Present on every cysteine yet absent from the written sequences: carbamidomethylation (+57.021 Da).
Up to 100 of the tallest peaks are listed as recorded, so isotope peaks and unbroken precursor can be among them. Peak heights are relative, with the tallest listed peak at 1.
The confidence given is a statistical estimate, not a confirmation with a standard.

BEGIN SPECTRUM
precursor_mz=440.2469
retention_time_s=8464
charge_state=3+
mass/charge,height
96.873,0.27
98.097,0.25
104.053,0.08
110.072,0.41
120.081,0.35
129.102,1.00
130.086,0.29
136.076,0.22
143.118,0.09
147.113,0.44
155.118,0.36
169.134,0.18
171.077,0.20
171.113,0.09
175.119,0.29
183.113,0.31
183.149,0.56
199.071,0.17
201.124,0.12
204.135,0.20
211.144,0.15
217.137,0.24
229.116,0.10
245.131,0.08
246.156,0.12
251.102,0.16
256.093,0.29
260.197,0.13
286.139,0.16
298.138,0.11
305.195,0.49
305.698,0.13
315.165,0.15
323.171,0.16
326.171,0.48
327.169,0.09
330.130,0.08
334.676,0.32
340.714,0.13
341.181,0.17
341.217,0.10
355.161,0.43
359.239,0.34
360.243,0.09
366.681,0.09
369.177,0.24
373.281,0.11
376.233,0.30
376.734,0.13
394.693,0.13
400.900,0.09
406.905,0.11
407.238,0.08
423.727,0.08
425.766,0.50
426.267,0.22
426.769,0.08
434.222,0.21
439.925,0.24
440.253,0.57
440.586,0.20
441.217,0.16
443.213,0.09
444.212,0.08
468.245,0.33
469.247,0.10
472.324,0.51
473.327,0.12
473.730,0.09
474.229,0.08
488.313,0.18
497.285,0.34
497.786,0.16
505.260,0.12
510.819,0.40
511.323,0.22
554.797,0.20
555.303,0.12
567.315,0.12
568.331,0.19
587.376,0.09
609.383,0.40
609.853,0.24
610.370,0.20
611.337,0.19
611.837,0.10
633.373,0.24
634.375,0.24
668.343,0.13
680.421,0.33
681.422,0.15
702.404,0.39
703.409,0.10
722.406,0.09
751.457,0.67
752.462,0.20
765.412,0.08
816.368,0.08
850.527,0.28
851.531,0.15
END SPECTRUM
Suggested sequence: PIDYKDVDLLK
ID confidence: 99%
Modifications: none
Molecular formula: C61H99N13O19
Theoretical neutral mass: 1317.7180 Da
Bond coverage: 8 of 10
Precursor neutral mass: 1317.719 Da
Peaks accounted for:
y1-H2O 129.10
y1-NH3 130.09
immonium Y 136.08
y1 147.11
a2 183.15
b2 211.14
y2 260.20
b3 326.17
DVD internal 330.13
b6++ 366.68
y3 373.28
DVDL internal 443.21
b8++ 473.73
b8++ M+1 474.23
y8++ 497.29
y8++ M+1 497.79
y9++ 554.80
y9++ M+1 555.30
y5 587.38
y10++ 611.34
y10++ M+1 611.84
y6 702.40
y6 M+1 703.41

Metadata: Experimental condition: organism: Synechococcus; treatment: cyanophage infection. Digestion enzyme: trypsin. MS/MS on Q Exactive, fragmentation by HCD.